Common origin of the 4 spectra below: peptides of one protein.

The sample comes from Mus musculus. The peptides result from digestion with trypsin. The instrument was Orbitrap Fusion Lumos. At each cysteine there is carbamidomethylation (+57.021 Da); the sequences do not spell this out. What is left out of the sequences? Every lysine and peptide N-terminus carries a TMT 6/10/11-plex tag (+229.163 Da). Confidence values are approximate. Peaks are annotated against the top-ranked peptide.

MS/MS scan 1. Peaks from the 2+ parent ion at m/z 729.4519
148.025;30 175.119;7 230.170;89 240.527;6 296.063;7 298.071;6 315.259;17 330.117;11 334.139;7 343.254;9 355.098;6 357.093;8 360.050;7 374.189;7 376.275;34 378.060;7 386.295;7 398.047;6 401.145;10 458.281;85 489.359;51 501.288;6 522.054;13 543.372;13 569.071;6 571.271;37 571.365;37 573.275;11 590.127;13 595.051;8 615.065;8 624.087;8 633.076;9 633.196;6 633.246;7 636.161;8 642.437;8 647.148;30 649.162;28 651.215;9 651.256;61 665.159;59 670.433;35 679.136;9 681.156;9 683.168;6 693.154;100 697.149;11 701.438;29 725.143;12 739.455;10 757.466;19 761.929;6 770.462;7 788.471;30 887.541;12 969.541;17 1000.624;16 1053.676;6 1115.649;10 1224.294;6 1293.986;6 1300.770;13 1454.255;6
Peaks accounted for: y1 +K 376.275, y2 +L 489.359, y4 +PD 701.438, y5 +S 788.471, y6 +V 887.541, y7 +L 1000.624, y8 +D 1115.649, b1 +L 343.254, b2 +D 458.281, b3 +L 571.365, b4 +V 670.433, b5 +S 757.466, b7 +PD 969.541, y5-H2O 770.462, b5-H2O 739.455, a1 315.259, a3 543.372, a4 642.437, whole tag 230.170
Proposed peptide: LDLVSPDLK, firm, 99%

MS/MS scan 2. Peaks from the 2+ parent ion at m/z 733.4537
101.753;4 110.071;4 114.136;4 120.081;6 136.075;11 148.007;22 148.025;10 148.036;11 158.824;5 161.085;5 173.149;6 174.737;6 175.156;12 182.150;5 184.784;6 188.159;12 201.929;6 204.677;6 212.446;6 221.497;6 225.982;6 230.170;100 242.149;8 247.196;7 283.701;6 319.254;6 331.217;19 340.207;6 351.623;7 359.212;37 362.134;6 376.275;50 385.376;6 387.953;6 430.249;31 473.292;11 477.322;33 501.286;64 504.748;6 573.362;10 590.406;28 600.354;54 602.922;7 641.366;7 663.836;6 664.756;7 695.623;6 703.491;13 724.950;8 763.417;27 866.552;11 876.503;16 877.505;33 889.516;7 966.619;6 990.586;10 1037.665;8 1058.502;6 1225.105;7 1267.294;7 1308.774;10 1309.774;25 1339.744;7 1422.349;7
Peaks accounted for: y1 +K 376.275, y2 +T 477.322, y3 +L 590.406, y4 +L 703.491, y5 +Y 866.552, b1 +E 359.212, b2 +A 430.249, b3 +A 501.286, b4 +V 600.354, b5 +Y 763.417, b6 +L 876.503, a1 331.217, a3 473.292, int. AAV 242.149, immonium Y 136.075, whole tag 230.170
Proposed peptide: EAAVYLLTK, firm, 99%

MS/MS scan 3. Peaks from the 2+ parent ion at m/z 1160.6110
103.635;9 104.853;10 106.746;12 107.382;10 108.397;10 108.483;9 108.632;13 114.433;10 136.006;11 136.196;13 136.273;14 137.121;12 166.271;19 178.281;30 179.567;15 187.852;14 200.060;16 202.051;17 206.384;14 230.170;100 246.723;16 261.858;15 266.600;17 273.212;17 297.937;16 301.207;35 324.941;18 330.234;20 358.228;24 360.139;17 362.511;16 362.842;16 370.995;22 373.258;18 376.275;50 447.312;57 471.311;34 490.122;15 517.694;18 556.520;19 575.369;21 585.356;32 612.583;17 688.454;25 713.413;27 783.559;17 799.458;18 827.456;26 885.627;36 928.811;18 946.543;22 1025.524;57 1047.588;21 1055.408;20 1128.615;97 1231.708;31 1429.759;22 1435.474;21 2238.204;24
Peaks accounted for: y1 +K 376.275, y2 +A 447.312, y3 +Q 575.369, y4 +L 688.454, y6 +EE 946.543, y7 +T 1047.588, y9 +AI 1231.708, b1 +A 301.207, b2 +G 358.228, b3 +L 471.311, b4 +N 585.356, b5 +Q 713.413, b6 +N 827.456, b8-CH4SO 1025.524, a1 273.212, a2 330.234, a6 799.458, prec-CH4SO(2+) 1128.615, int. TEE 360.139, whole tag 230.170
Proposed peptide: AGLNQNM[+15.9949]DAITEELQAK, firm, 99%

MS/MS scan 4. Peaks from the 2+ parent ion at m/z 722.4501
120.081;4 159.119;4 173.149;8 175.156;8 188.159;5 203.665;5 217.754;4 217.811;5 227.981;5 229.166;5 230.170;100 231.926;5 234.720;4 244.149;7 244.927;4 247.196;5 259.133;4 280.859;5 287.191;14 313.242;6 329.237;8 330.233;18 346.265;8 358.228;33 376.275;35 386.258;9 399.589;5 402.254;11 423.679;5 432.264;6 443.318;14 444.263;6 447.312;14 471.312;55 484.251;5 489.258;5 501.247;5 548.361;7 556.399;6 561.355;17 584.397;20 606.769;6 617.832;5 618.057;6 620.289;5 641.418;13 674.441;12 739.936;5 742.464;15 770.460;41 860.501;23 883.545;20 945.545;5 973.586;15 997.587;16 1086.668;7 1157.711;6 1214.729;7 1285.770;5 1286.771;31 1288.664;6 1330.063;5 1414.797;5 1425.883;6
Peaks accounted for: y1 +K 376.275, y2 +A 447.312, y3 +N 561.355, y4 +I 674.441, y6 +GE 860.501, y7 +L 973.586, y8 +L 1086.668, y9 +A 1157.711, b1 +G 287.191, b2 +A 358.228, b3 +L 471.312, b4 +L 584.397, b5 +G 641.418, b6 +E 770.460, b7 +I 883.545, b8 +N 997.587, a2 330.233, a3 443.318, a4 556.399, a6 742.464, whole tag 230.170
Proposed peptide: GALLGEINAK, firm, 99%

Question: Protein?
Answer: Microtubule-actin cross-linking factor 1, isoforms 1/2/3/4 (Macf1, Q9QXZ0).